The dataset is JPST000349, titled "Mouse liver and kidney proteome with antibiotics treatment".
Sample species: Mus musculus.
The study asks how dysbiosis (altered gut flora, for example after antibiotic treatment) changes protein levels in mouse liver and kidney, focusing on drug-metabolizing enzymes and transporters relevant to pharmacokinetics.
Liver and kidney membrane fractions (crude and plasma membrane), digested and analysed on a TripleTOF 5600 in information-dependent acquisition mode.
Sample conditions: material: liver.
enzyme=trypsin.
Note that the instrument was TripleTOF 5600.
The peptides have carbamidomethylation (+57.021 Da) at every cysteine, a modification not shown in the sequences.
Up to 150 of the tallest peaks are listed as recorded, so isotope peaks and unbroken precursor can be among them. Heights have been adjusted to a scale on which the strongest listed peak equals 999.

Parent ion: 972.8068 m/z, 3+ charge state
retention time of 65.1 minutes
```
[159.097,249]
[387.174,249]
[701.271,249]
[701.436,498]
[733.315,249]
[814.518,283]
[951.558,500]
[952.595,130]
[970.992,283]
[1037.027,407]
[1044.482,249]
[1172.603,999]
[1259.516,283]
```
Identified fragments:
  701.436 y6
  814.518 y7
  951.558 y8
  1037.027 y17 2+
  970.992 y16-NH3 2+
Interpretation: DGLTWAEADQYCQLENAHLLVINSR (0.60)
Neutral mass: 2915.399 Da